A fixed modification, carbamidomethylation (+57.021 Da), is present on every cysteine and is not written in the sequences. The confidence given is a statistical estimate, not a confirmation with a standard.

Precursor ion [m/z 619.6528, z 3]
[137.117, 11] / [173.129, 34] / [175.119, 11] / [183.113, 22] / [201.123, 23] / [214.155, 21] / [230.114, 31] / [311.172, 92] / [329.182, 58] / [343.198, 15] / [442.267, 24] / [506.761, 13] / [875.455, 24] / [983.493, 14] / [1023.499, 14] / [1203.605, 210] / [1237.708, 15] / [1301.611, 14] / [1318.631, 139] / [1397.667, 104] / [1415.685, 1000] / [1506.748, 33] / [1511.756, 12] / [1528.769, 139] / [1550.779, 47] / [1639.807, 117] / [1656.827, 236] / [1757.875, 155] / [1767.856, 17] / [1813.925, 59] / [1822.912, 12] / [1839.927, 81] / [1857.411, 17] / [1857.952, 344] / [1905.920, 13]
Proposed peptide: VTQLPN[+0.9840]GRDFHMSVVR
Probability: 98%
Mods: deamidation on N6
Chemical formula: C80H129N25O24S
Calculated monoisotopic mass: 1855.9363 Da
Matched intensity: 78%
Bond coverage: 9 of 15
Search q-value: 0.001
Precursor neutral mass: 1855.937 Da
Order not fixed by the main ion series: G7-D9, F10-M12, S13-V15
Assignments:
m/z 175.12: y1
m/z 875.46: y7
m/z 1203.61: y10
m/z 1318.63: y11
m/z 1415.69: y12
m/z 1528.77: y13
m/z 1656.83: y14
m/z 1757.88: y15
m/z 201.12: b2
m/z 329.18: b3
m/z 442.27: b4
m/z 1397.67: b12
m/z 1301.61: y11-NH3
m/z 1511.76: y13-NH3
m/z 1639.81: y14-NH3
m/z 183.11: b2-H2O
m/z 311.17: b3-H2O
m/z 173.13: a2
m/z 230.11: internal-TQ
m/z 343.20: internal-TQL

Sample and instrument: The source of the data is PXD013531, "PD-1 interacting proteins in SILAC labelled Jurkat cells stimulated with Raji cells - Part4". The biological source of the sample is Homo sapiens. Proteins were cut into peptides with trypsin. Data acquired on Orbitrap Fusion Lumos. Charge deconvolution was applied to those fragments whose charge was readable.